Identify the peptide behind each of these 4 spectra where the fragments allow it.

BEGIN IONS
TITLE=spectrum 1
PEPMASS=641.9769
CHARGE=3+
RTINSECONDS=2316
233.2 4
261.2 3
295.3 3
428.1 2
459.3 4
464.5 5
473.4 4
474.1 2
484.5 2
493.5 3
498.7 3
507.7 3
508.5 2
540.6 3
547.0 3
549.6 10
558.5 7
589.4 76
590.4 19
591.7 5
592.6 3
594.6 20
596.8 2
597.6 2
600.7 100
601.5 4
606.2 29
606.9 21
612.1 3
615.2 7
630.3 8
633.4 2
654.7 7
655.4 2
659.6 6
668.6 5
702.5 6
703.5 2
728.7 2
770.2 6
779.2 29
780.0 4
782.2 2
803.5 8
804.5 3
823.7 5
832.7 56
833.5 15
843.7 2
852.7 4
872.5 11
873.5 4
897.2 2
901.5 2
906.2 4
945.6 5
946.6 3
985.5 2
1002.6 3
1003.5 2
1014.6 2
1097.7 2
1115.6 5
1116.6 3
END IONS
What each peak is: 589.4 -> y5, 702.5 -> y6, 945.6 -> y8, 473.4 -> y8++, 547.0 -> y9++, 906.2 -> y15++, 832.7 -> b7, 612.1 -> b10++, 668.6 -> b11++, 590.4 -> y5 isotope, 703.5 -> y6 isotope, 946.6 -> y8 isotope
Shortlist:
1) LKE(me)SMTQM(ox)NEIIDGER, probability 40%
2) LK(me)ESM(ox)TQMNEIIDGER, probability 25%
3) LK(me)ESMTQM(ox)NEIIDGER, probability 20%
Localization is not certain.
Measured neutral mass: 1922.909 Da

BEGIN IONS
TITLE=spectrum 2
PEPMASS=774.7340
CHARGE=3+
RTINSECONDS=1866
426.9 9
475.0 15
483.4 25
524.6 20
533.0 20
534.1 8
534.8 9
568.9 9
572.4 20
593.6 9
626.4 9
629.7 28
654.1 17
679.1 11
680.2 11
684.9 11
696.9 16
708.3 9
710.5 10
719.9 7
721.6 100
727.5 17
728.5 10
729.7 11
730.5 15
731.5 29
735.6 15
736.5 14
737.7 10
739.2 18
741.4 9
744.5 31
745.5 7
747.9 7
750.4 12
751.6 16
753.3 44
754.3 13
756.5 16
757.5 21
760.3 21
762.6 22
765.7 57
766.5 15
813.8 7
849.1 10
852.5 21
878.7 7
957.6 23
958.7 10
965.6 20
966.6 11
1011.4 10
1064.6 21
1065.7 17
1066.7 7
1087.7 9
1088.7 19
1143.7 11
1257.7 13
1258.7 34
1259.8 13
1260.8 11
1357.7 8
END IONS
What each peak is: 626.4 -> y6, 727.5 -> y7, 957.6 -> y9, 1143.7 -> y11, 572.4 -> y11++, 1258.7 -> y12, 1357.7 -> y13, 852.5 -> b8, 426.9 -> b8++, 965.6 -> b9, 483.4 -> b9++, 1064.6 -> b10, 533.0 -> b10++, 849.1 -> b16++, 1088.7 -> b21++, 710.5 -> y7-NH3, 728.5 -> y7 isotope, 958.7 -> y9 isotope, 966.6 -> b9 isotope, 1065.7 -> b10 isotope, 1259.8 -> y12 isotope
Shortlist:
1) GRAPVNWALVN(deam)GETETGATLHK, probability 90%
Theoretical neutral mass: 2321.1764 Da
Precursor mass error: +1.6 ppm
Bonds covered: 8 of 21
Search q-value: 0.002
Measured neutral mass: 2321.180 Da

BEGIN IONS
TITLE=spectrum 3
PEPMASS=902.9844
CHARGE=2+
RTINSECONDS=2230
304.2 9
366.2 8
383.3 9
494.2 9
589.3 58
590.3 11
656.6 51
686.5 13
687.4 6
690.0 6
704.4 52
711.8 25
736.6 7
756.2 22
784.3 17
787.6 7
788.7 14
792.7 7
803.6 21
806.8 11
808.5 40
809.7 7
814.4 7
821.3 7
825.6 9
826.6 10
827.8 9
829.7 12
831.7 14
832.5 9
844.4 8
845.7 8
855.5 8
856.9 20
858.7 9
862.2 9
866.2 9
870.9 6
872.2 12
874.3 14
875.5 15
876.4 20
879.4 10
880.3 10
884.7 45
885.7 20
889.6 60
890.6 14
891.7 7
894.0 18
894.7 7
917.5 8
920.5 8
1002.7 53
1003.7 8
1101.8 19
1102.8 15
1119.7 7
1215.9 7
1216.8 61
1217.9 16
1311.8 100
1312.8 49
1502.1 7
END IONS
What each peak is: 304.2 -> y2, 589.3 -> y5, 704.4 -> y6, 832.5 -> y7, 889.6 -> y8, 1002.7 -> y9, 1311.8 -> y12, 656.6 -> y12++, 756.2 -> y14++, 829.7 -> y15++, 366.2 -> b3, 494.2 -> b4, 803.6 -> b7, 1216.8 -> b11, 814.4 -> y7-H2O, 686.5 -> b6-H2O, 1101.8 -> b10 or y10, 894.0 -> precursor-H2O++, 590.3 -> y5 isotope, 890.6 -> y8 isotope, 1003.7 -> y9 isotope, 1217.9 -> b11 isotope, 1312.8 -> y12 isotope
Shortlist:
1) FFAQPLVLGKN(deam)GVEER, probability 95%
Theoretical neutral mass: 1803.9519 Da
Precursor mass error: +1.3 ppm
Bonds covered: 10 of 15
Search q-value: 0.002
Measured neutral mass: 1803.954 Da

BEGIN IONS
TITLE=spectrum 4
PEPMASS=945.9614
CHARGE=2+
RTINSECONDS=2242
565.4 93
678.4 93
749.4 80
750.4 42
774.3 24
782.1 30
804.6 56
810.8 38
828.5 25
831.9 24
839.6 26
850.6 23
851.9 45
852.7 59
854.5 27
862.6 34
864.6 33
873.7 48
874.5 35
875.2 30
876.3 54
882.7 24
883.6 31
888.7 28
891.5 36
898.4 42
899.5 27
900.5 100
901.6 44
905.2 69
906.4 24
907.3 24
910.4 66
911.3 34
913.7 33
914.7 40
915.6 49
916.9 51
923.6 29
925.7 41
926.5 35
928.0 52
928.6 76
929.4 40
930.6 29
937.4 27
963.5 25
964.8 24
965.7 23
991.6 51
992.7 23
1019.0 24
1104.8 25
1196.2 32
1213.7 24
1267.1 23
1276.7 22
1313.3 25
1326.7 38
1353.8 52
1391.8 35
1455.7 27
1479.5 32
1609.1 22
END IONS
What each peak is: 565.4 -> y4, 678.4 -> y5, 749.4 -> y6, 862.6 -> y7, 991.6 -> y8, 1104.8 -> y9, 1276.7 -> y11, 1391.8 -> y12, 804.6 -> y14++, 910.4 -> y16++, 900.5 -> b9, 1213.7 -> b12, 1326.7 -> b13, 1455.7 -> b14, 750.4 -> y6 isotope, 901.6 -> b9 isotope, 992.7 -> y8 isotope
Shortlist:
1) ALVESN(deam)GDIELAIENM(ox)R, probability 98%
Theoretical neutral mass: 1889.9041 Da
Precursor mass error: +2.2 ppm
Bonds covered: 11 of 16
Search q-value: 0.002
Measured neutral mass: 1889.908 Da

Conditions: The digest was prepared with trypsin. Instrument: LTQ Orbitrap Elite, CID. Fragment masses are of low resolution, good to about 0.5 m/z.